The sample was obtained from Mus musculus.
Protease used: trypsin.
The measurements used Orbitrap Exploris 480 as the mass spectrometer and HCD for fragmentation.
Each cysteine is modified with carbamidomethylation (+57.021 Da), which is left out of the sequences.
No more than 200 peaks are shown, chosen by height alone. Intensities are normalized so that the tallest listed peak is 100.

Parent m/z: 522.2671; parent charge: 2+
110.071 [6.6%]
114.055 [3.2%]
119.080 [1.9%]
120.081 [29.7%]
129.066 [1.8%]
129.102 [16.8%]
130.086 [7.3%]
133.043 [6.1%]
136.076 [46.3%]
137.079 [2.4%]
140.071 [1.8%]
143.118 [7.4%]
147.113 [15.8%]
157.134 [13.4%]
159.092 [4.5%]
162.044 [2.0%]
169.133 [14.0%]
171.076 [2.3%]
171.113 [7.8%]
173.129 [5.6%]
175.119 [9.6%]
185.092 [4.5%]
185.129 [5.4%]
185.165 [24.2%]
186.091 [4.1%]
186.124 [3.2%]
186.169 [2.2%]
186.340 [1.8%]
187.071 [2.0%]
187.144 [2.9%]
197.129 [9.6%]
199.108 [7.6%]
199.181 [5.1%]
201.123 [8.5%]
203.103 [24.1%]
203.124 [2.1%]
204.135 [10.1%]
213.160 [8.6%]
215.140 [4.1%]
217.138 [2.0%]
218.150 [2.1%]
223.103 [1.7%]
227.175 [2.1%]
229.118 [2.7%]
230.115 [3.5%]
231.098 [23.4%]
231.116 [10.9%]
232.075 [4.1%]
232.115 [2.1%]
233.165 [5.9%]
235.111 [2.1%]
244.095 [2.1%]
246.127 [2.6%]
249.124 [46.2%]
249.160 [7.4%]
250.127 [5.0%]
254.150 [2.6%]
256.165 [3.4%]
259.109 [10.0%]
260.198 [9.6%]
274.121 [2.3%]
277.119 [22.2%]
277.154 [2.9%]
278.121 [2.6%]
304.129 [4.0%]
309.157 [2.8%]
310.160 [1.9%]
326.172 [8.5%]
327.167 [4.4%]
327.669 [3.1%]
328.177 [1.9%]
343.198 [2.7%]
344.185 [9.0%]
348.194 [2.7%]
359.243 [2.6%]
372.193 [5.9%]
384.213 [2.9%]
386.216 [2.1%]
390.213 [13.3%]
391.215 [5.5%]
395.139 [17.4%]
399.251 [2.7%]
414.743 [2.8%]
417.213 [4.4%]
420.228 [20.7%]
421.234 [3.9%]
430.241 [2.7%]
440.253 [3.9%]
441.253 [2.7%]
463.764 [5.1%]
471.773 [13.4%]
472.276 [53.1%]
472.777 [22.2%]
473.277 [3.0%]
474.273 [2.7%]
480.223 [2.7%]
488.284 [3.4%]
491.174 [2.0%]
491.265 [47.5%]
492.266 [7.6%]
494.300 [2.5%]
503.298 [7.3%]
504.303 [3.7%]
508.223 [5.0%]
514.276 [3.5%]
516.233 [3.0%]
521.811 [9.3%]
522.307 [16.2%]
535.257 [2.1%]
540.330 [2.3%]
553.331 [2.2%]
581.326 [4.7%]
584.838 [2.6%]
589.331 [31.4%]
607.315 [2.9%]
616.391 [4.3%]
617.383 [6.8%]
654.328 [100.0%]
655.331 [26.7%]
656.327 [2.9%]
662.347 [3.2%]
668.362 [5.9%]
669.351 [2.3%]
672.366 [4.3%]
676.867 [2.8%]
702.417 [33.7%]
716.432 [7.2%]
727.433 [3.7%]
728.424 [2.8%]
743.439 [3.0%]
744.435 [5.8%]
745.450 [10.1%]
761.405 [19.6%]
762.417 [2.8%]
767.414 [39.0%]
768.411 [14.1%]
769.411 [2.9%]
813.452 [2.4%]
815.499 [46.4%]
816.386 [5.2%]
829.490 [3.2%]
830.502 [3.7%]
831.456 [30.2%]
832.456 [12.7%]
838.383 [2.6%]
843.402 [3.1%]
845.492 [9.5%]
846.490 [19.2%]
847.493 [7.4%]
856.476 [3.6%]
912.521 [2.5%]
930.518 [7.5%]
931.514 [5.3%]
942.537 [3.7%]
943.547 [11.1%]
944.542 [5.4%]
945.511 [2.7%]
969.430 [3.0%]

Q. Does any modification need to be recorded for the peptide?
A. No reportable modification.

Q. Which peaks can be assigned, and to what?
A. 147.113 y1 +K, 260.198 y2 +L, 420.228 y3 +C, 491.265 y4 +A, 654.328 y5 +Y, 767.414 y6 +I, 384.213 y6^2+, 277.119 b2 +EF, 129.102 y1-H2O, 130.086 y1-NH3, 259.109 b2-H2O, 372.193 b3-H2O, 535.257 b4-H2O, 249.124 a2, 348.194 internal IYA, 395.139 internal YAC, 508.223 internal IYAC, 120.081 F immonium, 133.043 C(cam) immonium, 136.076 Y immonium, 137.079 Y immonium isotope, 250.127 a2 isotope, 278.121 b2 isotope, 421.234 y3 isotope, 492.266 y4 isotope, 655.331 y5 isotope, 768.411 y6 isotope, 769.411 y6 2nd isotope

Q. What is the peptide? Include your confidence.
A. EFIYACLK (almost certain, 99%)
Probable co-eluting peptide: VPTQIIWGK (2+), giving 197.129 b2, 204.135 y2, 390.213 y3, 503.298 y4, 845.492 y7, 942.537 y8